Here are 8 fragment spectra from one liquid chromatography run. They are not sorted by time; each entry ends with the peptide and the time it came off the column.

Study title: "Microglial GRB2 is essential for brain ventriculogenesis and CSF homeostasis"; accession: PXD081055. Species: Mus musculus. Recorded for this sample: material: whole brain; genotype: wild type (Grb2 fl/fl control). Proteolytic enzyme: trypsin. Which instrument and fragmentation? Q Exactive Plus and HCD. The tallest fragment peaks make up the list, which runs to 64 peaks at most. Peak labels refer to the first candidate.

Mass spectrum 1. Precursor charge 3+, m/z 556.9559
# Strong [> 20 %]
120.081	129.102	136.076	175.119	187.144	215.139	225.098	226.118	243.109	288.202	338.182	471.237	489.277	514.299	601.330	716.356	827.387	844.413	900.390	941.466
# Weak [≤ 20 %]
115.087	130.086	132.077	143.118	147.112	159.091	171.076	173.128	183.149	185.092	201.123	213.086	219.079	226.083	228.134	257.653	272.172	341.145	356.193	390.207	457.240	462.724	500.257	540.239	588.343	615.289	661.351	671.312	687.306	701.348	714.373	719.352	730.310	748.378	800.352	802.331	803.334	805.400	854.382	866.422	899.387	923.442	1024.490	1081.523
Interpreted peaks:
mz,ion
175.119,y1 +R
288.202,y2 +L
514.299,y4 +PE
257.653,y4++
601.330,y5 +S
716.356,y6 +D
844.413,y7 +Q
941.466,y8 +P
471.237,y8++
215.139,b2 +TL
457.240,b4 +NQ
827.387,y7-NH3
462.724,y8-NH3++
1081.523,y10-H2O
719.352,y13-NH3++
187.144,a2
185.092,int. SP
226.118,int. PQ
228.134,int. LN
243.109,int. NQ
341.145,int. PQD
356.193,int. LNQ
Peptide: TLNQLGTPQDSPELR [confident, 99%]
tR = 70.6 min

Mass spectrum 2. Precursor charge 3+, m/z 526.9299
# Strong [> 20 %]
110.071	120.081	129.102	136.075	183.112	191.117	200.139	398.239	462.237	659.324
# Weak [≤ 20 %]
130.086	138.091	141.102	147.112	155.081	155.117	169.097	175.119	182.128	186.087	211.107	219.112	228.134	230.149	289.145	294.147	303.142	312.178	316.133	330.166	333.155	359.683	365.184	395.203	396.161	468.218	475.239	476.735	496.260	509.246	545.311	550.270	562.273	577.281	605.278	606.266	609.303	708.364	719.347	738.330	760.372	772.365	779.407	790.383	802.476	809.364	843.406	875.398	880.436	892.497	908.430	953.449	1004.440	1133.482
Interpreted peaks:
mz,ion
147.112,y1 +K
294.147,y2 +M[Oxidation]
365.184,y3 +A
462.237,y4 +P
609.303,y5 +F
772.365,y6 +Y
843.406,y7 +A
228.134,b2 +QV
129.102,y1-H2O
130.086,y1-NH3
230.149,y2-CH4SO
398.239,y4-CH4SO
779.407,y7-CH4SO
211.107,b2-NH3
468.218,b5-H2O
605.278,b6-H2O
606.266,b6-NH3
303.142,b6-H2O++
719.347,b7-NH3
359.683,b7-H2O++
790.383,b8-NH3
395.203,b8-H2O++
953.449,b9-NH3
476.735,b9-H2O++
550.270,b10-H2O++
200.139,a2
141.102,int. PA-CO
169.097,int. PA
316.133,int. PAM[Oxidation]
396.161,int. SNGH
110.071,immonium H
120.081,immonium F
136.075,immonium Y
Peptide: QVSNGHIAYFPAM[Oxidation]K [confident, 99%]
Another precursor seems to contribute: FANIEEDTPSYHR (3+), giving y1 175.119, b2 219.112, y2 312.178, b3 333.155, y3 475.239, y4 562.273, y5 659.324, y6 760.372, y7 875.398, y8 1004.440, y9 1133.482
tR = 57.1 min

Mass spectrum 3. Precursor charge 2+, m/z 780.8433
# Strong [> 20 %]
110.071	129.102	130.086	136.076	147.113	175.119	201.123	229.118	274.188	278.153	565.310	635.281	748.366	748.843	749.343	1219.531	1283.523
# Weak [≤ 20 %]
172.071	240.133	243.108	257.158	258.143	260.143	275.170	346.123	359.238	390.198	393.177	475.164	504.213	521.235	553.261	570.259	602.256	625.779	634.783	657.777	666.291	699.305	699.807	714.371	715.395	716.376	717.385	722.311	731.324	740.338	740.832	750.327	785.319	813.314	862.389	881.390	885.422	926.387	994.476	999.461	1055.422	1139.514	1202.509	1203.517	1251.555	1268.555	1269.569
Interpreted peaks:
mz,ion
147.113,y1 +K
278.153,y2 +M
393.177,y3 +D
521.235,y4 +Q
635.281,y5 +N
748.366,y6 +I
885.422,y7 +H
999.461,y8 +N
1203.517,y10 +GM[Oxidation]
602.256,y10++
229.118,b2 +VE
813.314,b7
926.387,b8 +I
1283.523,b11 +NQD
129.102,y1-H2O
130.086,y1-NH3
260.143,y2-H2O
504.213,y4-NH3
731.324,y6-NH3
1139.514,y10-CH4SO
570.259,y10-CH4SO++
1268.555,y11-CH4SO
657.777,y11-H2O++
722.311,y12-H2O++
1219.531,b11-CH4SO
201.123,a2
785.319,a7
748.843,parent-CH4SO++
243.108,int. NQ
110.071,immonium H
749.343,parent-CH4SO++ M+1
1269.569,y11-CH4SO M+1
Peptide: VEEGM[Oxidation]NHINQDMK [confident, 99%]
tR = 22.3 min

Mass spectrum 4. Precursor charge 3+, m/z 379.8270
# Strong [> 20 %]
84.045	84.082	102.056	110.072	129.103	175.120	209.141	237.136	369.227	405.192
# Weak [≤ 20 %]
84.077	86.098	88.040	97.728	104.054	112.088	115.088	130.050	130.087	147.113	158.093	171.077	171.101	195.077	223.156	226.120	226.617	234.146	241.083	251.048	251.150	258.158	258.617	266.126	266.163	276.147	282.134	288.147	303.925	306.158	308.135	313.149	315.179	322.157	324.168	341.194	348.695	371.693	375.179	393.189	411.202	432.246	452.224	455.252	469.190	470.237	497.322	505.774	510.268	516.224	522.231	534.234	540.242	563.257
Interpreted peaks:
mz,ion
175.120,y1 +R
322.157,y2 +M[Oxidation]
469.190,y3 +M[Oxidation]
237.136,b2 +HV
324.168,b3 +S
411.202,b4 +S
540.242,b5 +E
158.093,y1-NH3
258.158,y2-CH4SO
405.192,y3-CH4SO
534.234,y4-CH4SO
306.158,b3-H2O
393.189,b4-H2O
522.231,b5-H2O
209.141,a2
84.045,immonium E-H2O
102.056,immonium E
104.054,immonium M
110.072,immonium H
112.088,immonium R-NH3
Peptide: HVSSEEM[Oxidation]M[Oxidation]R [confident, 99%]
tR = 15.2 min

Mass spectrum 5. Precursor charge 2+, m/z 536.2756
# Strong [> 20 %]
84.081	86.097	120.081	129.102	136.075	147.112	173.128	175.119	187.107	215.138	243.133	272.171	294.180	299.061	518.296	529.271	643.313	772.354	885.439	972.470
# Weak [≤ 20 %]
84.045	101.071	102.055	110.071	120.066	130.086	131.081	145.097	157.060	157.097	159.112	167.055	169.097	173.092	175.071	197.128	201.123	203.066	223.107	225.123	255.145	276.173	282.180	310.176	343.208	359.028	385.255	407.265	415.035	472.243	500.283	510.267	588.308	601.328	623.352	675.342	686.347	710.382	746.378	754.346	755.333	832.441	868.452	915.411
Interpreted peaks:
mz,ion
175.119,y1 +R
272.171,y2 +P
343.208,y3 +A
529.271,y5 +GE
643.313,y6 +N
772.354,y7 +E
885.439,y8 +L
972.470,y9 +S
187.107,b2 +VS
255.145,y2-NH3
754.346,y7-H2O
755.333,y7-NH3
169.097,b2-H2O
282.180,b3-H2O
159.112,a2
84.045,immonium E-H2O
86.097,immonium L/I
102.055,immonium E
Peptide: VSLENGEAPR [confident, 99%]
tR = 31.2 min

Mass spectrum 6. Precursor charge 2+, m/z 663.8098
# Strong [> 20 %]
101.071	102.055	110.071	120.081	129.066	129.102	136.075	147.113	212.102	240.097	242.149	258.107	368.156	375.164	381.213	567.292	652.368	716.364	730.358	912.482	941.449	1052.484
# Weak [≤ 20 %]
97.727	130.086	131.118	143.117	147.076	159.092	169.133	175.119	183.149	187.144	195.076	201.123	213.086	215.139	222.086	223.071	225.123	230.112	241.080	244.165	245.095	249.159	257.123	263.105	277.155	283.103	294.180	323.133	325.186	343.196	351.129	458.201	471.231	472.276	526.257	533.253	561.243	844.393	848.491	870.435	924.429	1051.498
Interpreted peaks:
mz,ion
147.113,y1 +K
294.180,y2 +F
381.213,y3 +S
567.292,y4 +W
730.358,y5 +Y
844.393,y6 +N
941.449,y7 +P
471.231,y7++
258.107,b2 +EQ
129.102,y1-H2O
130.086,y1-NH3
277.155,y2-NH3
924.429,y7-NH3
1051.498,y8-H2O
1052.484,y8-NH3
526.257,y8-H2O++
240.097,b2-H2O
241.080,b2-NH3
368.156,b3-H2O
102.055,a1
230.112,a2
212.102,int. PN
257.123,int. QQ
375.164,int. PNY
561.243,int. PNYW
101.071,immonium Q
120.081,immonium F
136.075,immonium Y
159.092,immonium W
Peptide: EQQPNYWSFK [confident, 99%]
tR = 83.2 min

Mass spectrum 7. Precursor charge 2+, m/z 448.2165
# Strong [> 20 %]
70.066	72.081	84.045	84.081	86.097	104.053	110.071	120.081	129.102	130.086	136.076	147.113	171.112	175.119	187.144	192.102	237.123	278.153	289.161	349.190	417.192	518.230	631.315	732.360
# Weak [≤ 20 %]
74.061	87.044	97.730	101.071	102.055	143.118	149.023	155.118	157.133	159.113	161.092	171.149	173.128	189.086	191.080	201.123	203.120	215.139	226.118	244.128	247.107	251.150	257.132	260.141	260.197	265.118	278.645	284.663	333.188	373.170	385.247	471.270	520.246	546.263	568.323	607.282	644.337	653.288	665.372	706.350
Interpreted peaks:
mz,ion
175.119,y1 +R
289.161,y2 +N
518.230,y4 +ND
631.315,y5 +L
732.360,y6 +T
265.118,b2 +YT
247.107,b2-H2O
237.123,a2
74.061,immonium T
86.097,immonium L/I
136.076,immonium Y
Peptide: YTLNDNR [confident, 99%]
tR = 23.5 min

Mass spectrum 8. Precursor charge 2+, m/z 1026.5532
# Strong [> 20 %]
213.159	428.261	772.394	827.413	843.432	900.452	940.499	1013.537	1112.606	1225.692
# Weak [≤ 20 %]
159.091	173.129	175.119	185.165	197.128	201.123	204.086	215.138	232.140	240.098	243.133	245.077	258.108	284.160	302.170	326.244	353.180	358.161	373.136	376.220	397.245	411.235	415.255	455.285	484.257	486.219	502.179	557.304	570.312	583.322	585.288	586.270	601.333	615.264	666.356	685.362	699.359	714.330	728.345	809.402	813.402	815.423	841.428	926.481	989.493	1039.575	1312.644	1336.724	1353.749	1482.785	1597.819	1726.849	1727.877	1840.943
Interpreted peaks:
mz,ion
175.119,y1 +R
232.140,y2 +G
428.261,y4 +PV
557.304,y5 +E
685.362,y6 +Q
772.394,y7 +S
843.432,y8 +A
900.452,y9 +G
1013.537,y10 +L
1112.606,y11 +V
1225.692,y12 +L
1353.749,y13 +Q
1482.785,y14 +E
1597.819,y15 +D
1726.849,y16 +E
213.159,b2 +VI
326.244,b3 +I
455.285,b4 +E
570.312,b5 +D
699.359,b6 +E
827.413,b7 +Q
940.499,b8 +L
1039.575,b9 +V
411.235,y4-NH3
1336.724,y13-NH3
809.402,b7-H2O
185.165,a2
197.128,int. PV
215.138,int. IE-CO
240.098,int. EQ-H2O
243.133,int. IE
245.077,int. ED
258.108,int. EQ
358.161,int. IED
373.136,int. DEQ
486.219,int. DEQL
502.179,int. EDEQ
Peptide: VIIEDEQLVLGASQEPVGR [confident, 99%]
tR = 108.8 min